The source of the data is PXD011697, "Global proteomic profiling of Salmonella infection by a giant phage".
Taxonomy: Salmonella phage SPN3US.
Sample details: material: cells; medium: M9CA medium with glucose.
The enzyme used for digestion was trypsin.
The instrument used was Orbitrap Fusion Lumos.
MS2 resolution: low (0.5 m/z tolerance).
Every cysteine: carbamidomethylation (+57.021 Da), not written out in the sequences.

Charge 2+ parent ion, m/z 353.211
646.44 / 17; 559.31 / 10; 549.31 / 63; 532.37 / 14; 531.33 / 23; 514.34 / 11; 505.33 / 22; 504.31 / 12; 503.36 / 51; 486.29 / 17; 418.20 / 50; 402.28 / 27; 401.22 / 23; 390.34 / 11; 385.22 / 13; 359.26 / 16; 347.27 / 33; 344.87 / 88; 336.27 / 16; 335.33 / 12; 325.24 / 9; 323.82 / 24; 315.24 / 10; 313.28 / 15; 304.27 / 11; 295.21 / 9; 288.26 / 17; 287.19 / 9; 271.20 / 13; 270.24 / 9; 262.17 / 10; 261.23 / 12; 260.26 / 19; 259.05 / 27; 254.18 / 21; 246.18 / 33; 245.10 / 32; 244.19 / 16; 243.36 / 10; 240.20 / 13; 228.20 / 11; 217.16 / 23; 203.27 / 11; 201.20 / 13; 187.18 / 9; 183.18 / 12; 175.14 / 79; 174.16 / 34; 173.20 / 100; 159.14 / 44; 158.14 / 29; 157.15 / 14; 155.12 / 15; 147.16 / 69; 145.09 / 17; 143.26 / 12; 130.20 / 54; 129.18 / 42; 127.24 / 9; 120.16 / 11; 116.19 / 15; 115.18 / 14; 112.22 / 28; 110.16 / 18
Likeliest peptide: SSTGIIK
Confidence: medium, 75%
Observed mass: 704.407 Da
Labelled peaks: y1-H2O 129.18, y1 or a2 147.16, b2-H2O 157.15, b2 175.14, b4-H2O 315.24, y5 531.33, b6 559.31